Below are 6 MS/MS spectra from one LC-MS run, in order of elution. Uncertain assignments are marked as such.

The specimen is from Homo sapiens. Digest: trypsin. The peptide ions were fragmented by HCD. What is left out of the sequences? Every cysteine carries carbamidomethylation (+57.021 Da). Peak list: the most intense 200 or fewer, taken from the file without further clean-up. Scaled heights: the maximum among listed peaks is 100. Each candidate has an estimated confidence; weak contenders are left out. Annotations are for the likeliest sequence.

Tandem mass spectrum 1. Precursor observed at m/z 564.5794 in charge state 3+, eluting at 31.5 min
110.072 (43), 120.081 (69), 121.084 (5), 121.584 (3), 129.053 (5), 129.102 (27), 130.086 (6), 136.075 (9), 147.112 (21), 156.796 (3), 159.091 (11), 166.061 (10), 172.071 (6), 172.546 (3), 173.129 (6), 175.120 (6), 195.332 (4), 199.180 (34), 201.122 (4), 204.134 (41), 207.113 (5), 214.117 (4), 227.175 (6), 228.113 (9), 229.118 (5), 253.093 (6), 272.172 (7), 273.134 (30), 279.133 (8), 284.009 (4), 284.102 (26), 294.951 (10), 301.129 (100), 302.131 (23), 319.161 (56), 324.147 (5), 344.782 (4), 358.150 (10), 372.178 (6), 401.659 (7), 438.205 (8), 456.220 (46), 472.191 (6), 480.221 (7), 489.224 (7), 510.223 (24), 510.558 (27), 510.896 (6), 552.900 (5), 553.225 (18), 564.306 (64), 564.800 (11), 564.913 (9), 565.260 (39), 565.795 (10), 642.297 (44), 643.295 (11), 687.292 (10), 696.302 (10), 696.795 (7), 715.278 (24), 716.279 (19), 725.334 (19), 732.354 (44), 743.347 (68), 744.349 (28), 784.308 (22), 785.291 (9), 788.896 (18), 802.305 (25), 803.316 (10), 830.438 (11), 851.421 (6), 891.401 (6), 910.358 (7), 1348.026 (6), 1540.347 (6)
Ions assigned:
301.13  b2
120.08  imm(F)
743.35  y6
319.16  y3
456.22  y4
642.30  y5
110.07  imm(H)
204.13  y2
273.13  a2
744.35  y6 isotope
510.56  y14^3+ isotope
129.10  y1-H2O
802.31  b8
510.22  y14^3+
715.28  b7
302.13  b2 isotope
784.31  b8-H2O
147.11  y1
725.33  y6-H2O
716.28  b7 isotope
643.30  y5 isotope
159.09  imm(W)
358.15  b3
696.30  y13^2+
687.29  b12^2+
785.29  b8-NH3
136.08  imm(Y)
438.21  y4-H2O
489.22  y8^2+
401.66  b8^2+
480.22  y8-H2O^2+
372.18  y6^2+
130.09  y1-NH3
253.09  internal HN[Deamidated]
510.90  y14^3+ 2nd isotope
472.19  b4
172.07  internal GN
324.15  internal WH
121.08  imm(F) isotope
Top hit: YHGNAGDSFTWHN[Deamidated]GK [0.99]
Chemical formula: C75H98N22O24
Calculated monoisotopic mass: 1690.7124 Da
Error: +2.3 ppm
From protein: Angiopoietin-related protein 2 (ANGPTL2, Q9UKU9)

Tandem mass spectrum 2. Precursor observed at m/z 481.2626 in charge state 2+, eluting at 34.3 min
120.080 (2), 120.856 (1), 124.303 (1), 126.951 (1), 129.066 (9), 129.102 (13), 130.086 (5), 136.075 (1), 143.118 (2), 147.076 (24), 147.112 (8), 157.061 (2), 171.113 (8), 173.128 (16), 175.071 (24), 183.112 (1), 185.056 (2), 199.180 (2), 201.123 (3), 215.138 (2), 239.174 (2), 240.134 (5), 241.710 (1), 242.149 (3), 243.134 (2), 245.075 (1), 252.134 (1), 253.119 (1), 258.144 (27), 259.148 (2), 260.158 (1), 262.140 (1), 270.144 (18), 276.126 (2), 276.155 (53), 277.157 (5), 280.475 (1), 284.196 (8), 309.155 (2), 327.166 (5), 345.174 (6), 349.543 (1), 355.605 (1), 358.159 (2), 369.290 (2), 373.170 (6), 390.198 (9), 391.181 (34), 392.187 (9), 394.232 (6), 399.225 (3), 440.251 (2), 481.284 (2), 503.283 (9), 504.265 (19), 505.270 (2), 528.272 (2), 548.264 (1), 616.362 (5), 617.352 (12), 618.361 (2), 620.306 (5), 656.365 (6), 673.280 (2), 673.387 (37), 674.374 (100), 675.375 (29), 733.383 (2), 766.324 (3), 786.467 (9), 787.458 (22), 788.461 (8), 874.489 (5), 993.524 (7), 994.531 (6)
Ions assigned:
674.37  y6
276.16  y2
391.18  y3
675.38  y6 isotope
258.14  y2-H2O
147.08  a2
175.07  b2
787.46  y7
504.27  y4
270.14  b3-H2O
173.13  internal SI-CO
129.10  y1-H2O
617.35  y5
392.19  y3 isotope
284.20  internal IGL
171.11  internal IG
147.11  y1
788.46  y7 isotope
656.37  y6-H2O
345.17  b4
394.23  y7^2+
373.17  y3-H2O
130.09  y1-NH3
874.49  y8
277.16  y2 isotope
327.17  b4-H2O
201.12  internal SI
399.23  internal GLIN[Deamidated]
358.16  internal IN[Deamidated]E
157.06  b2-H2O
259.15  y2-H2O isotope
143.12  internal IG-CO
440.25  b5-H2O
505.27  y4 isotope
260.16  a3
183.11  internal SI-H2O
245.08  internal N[Deamidated]E
Top hit: SSIGLIN[Deamidated]EK [0.99]
Chemical formula: C41H72N10O16
Calculated monoisotopic mass: 960.5128 Da
Error: -2.2 ppm
From protein: BPI fold-containing family B member 1 (BPIFB1, Q8TDL5)

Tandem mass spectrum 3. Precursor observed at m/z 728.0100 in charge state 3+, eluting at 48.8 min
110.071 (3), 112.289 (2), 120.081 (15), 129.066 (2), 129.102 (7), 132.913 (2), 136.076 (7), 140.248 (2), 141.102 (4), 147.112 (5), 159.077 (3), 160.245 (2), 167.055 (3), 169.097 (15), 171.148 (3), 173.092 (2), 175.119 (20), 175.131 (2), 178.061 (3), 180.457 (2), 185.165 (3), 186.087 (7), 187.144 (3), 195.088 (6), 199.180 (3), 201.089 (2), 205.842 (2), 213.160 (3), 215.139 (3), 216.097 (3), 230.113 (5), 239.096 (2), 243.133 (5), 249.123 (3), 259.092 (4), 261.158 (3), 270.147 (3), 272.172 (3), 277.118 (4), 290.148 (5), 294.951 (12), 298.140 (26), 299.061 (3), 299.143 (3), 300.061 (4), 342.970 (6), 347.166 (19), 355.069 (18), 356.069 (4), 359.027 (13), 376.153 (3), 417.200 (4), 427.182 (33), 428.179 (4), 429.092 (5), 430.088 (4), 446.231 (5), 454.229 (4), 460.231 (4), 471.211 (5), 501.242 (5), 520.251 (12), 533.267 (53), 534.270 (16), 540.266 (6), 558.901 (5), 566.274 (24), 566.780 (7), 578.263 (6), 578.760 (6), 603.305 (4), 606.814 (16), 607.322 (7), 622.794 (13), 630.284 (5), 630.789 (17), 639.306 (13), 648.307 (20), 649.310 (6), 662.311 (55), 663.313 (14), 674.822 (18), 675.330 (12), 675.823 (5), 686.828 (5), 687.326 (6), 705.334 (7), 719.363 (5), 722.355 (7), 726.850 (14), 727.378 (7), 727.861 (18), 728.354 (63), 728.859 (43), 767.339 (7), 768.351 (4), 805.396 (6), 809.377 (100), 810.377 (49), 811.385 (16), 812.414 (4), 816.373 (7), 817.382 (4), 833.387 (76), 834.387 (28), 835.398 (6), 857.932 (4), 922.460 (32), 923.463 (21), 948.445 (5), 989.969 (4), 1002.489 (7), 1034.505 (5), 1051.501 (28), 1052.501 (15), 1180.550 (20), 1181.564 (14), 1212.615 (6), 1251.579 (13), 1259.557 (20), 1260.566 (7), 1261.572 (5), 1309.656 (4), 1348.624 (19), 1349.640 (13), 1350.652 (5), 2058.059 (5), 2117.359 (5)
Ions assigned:
809.38  y7
833.39  b8
662.31  y6
533.27  y5
810.38  y7 isotope
427.18  internal PAEE
922.46  y8
834.39  b8 isotope
1051.50  y9
298.14  internal PAE
923.46  y8 isotope
175.12  y1
1259.56  b12
648.31  b6
1180.55  y10
347.17  y3
1348.62  y12
674.82  y12^2+
630.79  b12^2+ isotope
534.27  y5 isotope
811.39  y7 2nd isotope
1052.50  y9 isotope
120.08  imm(F)
169.10  internal PA
663.31  y6 isotope
1181.56  y10 isotope
1251.58  y11
639.31  internal PDLQGQ
675.33  y12^2+ isotope
520.25  b5
1260.57  b12 isotope
705.33  b7
186.09  internal QG
649.31  b6 isotope
540.27  internal PAEEI
195.09  b2
805.40  a8
835.40  b8 2nd isotope
687.33  b7-H2O
1261.57  b12 2nd isotope
630.28  b12^2+
290.15  y2
686.83  b13^2+
446.23  y4
243.13  internal EI
501.24  b10^2+
454.23  internal PDLQ
259.09  internal EE
141.10  internal PA-CO
277.12  internal FE
417.20  b8^2+
215.14  internal EI-CO
261.16  internal IF
299.14  internal PAE isotope
249.12  internal FE-CO
110.07  imm(H)
173.09  internal AE-CO
201.09  internal AE
Top hit: GHPDLQGQPAEEIFESVGDR as its M+1 isotope [0.90]
Chemical formula: C93H141N27O34
Calculated monoisotopic mass: 2180.0134 Da
From protein: Protein ERGIC-53 (LMAN1, P49257)

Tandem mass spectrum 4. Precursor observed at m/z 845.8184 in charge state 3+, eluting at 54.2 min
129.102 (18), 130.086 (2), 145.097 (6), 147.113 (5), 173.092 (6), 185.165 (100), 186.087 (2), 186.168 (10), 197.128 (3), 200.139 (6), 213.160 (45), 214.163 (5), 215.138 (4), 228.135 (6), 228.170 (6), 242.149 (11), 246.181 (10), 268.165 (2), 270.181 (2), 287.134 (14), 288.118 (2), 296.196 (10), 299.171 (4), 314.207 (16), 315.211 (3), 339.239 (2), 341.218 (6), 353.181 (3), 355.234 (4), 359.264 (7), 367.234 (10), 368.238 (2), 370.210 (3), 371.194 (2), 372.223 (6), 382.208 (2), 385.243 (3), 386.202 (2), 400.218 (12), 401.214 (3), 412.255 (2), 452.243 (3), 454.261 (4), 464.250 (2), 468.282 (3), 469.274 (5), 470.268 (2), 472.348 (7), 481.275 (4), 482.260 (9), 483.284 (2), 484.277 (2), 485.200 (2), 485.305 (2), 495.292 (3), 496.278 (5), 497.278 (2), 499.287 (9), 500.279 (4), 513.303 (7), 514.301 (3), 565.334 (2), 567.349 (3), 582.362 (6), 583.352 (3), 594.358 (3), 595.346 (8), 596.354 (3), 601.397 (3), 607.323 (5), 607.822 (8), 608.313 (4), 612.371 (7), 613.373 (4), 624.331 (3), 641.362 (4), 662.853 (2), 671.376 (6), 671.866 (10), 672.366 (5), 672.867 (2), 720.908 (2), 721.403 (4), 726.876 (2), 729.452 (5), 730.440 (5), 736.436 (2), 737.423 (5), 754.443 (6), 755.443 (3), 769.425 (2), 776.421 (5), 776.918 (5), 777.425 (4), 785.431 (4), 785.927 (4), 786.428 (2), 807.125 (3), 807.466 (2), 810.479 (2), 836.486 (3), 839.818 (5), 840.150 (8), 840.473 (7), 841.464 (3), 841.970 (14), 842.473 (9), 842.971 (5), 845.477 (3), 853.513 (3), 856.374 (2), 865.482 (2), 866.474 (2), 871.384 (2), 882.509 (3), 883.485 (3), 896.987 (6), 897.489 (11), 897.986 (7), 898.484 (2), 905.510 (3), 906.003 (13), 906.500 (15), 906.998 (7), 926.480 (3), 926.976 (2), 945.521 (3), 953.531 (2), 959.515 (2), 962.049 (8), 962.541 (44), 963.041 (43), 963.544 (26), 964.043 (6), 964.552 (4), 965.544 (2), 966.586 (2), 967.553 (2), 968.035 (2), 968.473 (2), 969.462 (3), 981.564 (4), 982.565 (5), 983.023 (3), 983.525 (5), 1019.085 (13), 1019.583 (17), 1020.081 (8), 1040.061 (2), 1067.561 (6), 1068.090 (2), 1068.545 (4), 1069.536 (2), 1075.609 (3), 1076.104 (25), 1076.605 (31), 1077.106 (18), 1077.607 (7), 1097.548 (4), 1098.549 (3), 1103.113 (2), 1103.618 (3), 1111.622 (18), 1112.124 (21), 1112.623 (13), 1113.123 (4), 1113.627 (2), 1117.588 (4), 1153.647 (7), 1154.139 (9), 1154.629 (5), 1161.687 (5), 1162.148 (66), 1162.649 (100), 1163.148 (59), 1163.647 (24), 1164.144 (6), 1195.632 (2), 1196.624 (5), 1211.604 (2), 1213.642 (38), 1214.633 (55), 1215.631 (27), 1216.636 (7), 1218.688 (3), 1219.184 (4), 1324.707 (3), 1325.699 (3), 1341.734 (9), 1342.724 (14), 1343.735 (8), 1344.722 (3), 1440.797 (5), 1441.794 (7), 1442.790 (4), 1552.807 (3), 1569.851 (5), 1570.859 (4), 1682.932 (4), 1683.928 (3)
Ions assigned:
185.17  a2
1162.65  y21^2+ isotope
1162.15  y21^2+
1163.15  y21^2+ 2nd isotope
1214.63  y11
213.16  b2
962.54  y17^2+
963.04  y17^2+ isotope
1076.61  y19^2+ isotope
1215.63  y11 isotope
963.54  y17^2+ 2nd isotope
1076.10  y19^2+
1163.65  y21^2+ 3rd isotope
1112.12  y20^2+ isotope
1111.62  y20^2+
129.10  y1-H2O
1077.11  y19^2+ 2nd isotope
1019.58  y18^2+ isotope
314.21  b3
906.50  y16^2+ isotope
287.13  internal TAN
841.97  y15^2+
1342.72  y12
1112.62  y20^2+ 2nd isotope
906.00  y16^2+
1019.09  y18^2+
400.22  internal ITAN
242.15  internal LQ
897.49  y16-NH3^2+
186.17  a2 isotope
246.18  y2
296.20  b3-H2O
671.87  y12^2+
367.23  b4-H2O
482.26  b5-NH3
1154.14  y21-NH3^2+ isotope
842.47  y15^2+ isotope
499.29  b5
607.82  y11^2+
1343.74  y12 isotope
1020.08  y18^2+ 2nd isotope
595.35  b6-NH3
840.15  p-H2O^3+ isotope
907.00  y16^2+ 2nd isotope
1077.61  y19^2+ 3rd isotope
1153.65  y21-NH3^2+
472.35  y4
612.37  b6
1216.64  y11 2nd isotope
359.26  y3
1441.79  y13
897.99  y16-NH3^2+ isotope
341.22  internal NIL
964.04  y17^2+ 3rd isotope
228.17  y2-H2O
896.99  y16-H2O^2+
228.14  internal NI
145.10  internal TA-CO
200.14  internal NI-CO
173.09  internal TA
729.45  y6
147.11  y1
839.82  p-H2O^3+
1569.85  y14
1196.62  y11-H2O
672.37  y12^2+ isotope
776.92  y14-NH3^2+
214.16  b2 isotope
842.97  y15^2+ 2nd isotope
469.27  internal NILQ
776.42  y14-H2O^2+
1442.79  y13 isotope
721.40  y13^2+
215.14  internal IT
1682.93  y15
1113.12  y20^2+ 3rd isotope
355.23  internal ILQ
785.43  y14^2+
1219.18  y22^2+ isotope
613.37  b6 isotope
1570.86  y14 isotope
785.93  y14^2+ isotope
299.17  internal ANI
777.43  y14-NH3^2+ isotope
481.28  b5-H2O
370.21  internal QLQ
385.24  b4
1552.81  y14-NH3
601.40  y5
1324.71  y12-H2O
594.36  b6-H2O
596.35  b6-NH3 isotope
315.21  b3 isotope
1218.69  y22^2+
836.49  b8-NH3
1325.70  y12-H2O isotope
353.18  internal QEL-H2O
853.51  b8
1103.62  y20-NH3^2+ isotope
1683.93  y15 isotope
197.13  internal IT-H2O
786.43  y14^2+ 2nd isotope
898.48  y16-NH3^2+ 2nd isotope
484.28  internal QELL
371.19  internal QEL
368.24  b4-H2O isotope
672.87  y12^2+ 2nd isotope
959.52  y8
412.26  internal ANIL
968.04  b18^2+
953.53  y17-H2O^2+
1103.11  y20-NH3^2+
186.09  internal AN
130.09  y1-NH3
662.85  y12-H2O^2+
Top hit: VITANILQLQVKPSAN[Deamidated]DQELLVK [0.75]; else VITANILQLQVKPSANDQ[Deamidated]ELLVK [0.25]
Localization is not certain.
From protein: BPI fold-containing family B member 1 (BPIFB1, Q8TDL5)

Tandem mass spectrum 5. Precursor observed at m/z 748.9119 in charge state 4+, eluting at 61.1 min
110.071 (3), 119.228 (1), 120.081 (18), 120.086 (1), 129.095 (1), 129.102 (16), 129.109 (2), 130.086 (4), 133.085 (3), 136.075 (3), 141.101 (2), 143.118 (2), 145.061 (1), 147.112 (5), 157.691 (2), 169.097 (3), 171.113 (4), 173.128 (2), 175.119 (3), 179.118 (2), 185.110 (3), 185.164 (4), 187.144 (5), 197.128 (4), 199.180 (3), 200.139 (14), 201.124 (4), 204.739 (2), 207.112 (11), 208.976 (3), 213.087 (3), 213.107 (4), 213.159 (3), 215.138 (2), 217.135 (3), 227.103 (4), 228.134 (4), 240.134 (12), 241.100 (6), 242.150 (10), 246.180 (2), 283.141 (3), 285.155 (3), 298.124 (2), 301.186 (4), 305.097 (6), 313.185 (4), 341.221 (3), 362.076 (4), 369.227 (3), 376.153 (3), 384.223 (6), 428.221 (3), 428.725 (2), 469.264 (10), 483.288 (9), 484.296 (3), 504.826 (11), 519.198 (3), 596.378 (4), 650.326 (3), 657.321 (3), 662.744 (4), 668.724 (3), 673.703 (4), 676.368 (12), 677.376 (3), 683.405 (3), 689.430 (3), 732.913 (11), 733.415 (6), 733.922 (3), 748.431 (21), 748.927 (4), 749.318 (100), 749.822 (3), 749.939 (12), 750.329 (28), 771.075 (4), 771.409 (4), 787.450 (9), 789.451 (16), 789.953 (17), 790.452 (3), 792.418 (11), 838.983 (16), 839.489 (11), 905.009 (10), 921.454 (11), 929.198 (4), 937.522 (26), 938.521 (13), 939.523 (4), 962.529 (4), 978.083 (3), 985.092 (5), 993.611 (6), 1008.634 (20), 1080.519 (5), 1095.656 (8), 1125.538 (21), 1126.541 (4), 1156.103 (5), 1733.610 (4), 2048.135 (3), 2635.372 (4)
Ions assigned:
937.52  y8
120.08  imm(F)
789.95  y14^2+ isotope
129.10  y1-H2O
838.98  y15^2+
789.45  y14^2+
200.14  y3-NH3^2+
938.52  y8 isotope
676.37  y12^2+
732.91  y13^2+
839.49  y15^2+ isotope
242.15  b3
469.26  y8^2+
483.29  b6
384.22  b5
733.42  y13^2+ isotope
147.11  y1
313.19  b4
939.52  y8 2nd isotope
130.09  y1-NH3
596.38  b7
790.45  y14^2+ 2nd isotope
733.92  y13^2+ 2nd isotope
484.30  b6 isotope
683.41  b8
110.07  imm(H)
Top hit: AAVAAVLSPEEFMVLLDSVLPESAHRLK [0.90]
Chemical formula: C135H222N34O40S
Calculated monoisotopic mass: 2991.6103 Da
Error: +2.7 ppm
From protein: BPI fold-containing family B member 1 (BPIFB1, Q8TDL5)

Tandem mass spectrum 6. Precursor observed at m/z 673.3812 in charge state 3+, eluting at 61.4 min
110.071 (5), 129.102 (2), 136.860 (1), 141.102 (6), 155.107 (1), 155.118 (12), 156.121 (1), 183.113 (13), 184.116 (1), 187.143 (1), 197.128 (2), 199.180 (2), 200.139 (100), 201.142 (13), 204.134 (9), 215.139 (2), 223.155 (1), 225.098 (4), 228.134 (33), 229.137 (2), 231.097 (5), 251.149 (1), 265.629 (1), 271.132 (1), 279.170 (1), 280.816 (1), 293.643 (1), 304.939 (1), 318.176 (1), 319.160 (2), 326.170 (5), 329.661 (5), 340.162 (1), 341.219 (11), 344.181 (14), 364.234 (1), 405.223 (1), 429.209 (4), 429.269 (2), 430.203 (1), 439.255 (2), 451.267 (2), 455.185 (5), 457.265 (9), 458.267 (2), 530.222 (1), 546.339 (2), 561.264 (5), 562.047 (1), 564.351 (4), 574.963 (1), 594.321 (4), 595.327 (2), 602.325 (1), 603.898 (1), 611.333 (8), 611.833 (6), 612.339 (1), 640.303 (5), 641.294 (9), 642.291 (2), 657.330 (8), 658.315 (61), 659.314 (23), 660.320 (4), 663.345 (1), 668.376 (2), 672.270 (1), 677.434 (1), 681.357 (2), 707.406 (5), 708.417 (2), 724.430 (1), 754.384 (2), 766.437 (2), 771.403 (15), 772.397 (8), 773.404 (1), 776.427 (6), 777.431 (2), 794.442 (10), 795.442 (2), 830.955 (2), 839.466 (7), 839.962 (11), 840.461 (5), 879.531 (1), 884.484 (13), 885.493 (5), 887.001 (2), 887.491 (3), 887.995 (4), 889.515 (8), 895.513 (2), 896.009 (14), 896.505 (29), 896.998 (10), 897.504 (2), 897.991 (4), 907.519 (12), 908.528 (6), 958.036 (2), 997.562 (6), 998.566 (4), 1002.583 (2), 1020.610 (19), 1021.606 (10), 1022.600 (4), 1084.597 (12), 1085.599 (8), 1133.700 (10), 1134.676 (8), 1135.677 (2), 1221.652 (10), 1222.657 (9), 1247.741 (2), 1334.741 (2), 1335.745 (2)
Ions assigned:
200.14  a2
658.32  y6
228.13  b2
896.51  y16^2+ isotope
659.31  y6 isotope
771.40  y7
896.01  y16^2+
344.18  internal ITE
884.48  y8
201.14  a2 isotope
1084.60  y10
839.96  y15^2+ isotope
341.22  b3
1221.65  y11
1222.66  y11 isotope
457.27  internal IITE
641.29  y6-NH3
204.13  y2
1085.60  y10 isotope
611.33  y11^2+
839.47  y15^2+
997.56  y9
611.83  y11^2+ isotope
326.17  internal ITE-H2O
231.10  internal TE
885.49  y8 isotope
455.19  internal PNQN[Deamidated]
329.66  y6^2+
110.07  imm(H)
840.46  y15^2+ 2nd isotope
561.26  y5
888.00  y16-NH3^2+ isotope
998.57  y9 isotope
429.21  y4-H2O
660.32  y6 2nd isotope
225.10  internal HS
887.49  y16-NH3^2+
215.14  internal IT
319.16  y3
458.27  internal IITE isotope
1247.74  b11
197.13  internal IT-H2O
1334.74  y12
229.14  b2 isotope
129.10  y1-H2O
451.27  internal IIHS
887.00  y16-H2O^2+
1335.75  y12 isotope
754.38  y7-NH3
830.96  y15-NH3^2+
602.33  y11-H2O^2+
612.34  y11^2+ 2nd isotope
340.16  internal PNQ
364.23  internal IIH
251.15  internal IH
187.14  internal IT-CO
223.16  internal IH-CO
Top hit: NIITEIIHSILLPNQN[Deamidated]GK [0.65]; else NIITEIIHSILLPN[Deamidated]QNGK [0.20]; else NIITEIIHSILLPNQ[Deamidated]NGK [0.10]
Localization is not certain.
From protein: BPI fold-containing family B member 1 (BPIFB1, Q8TDL5)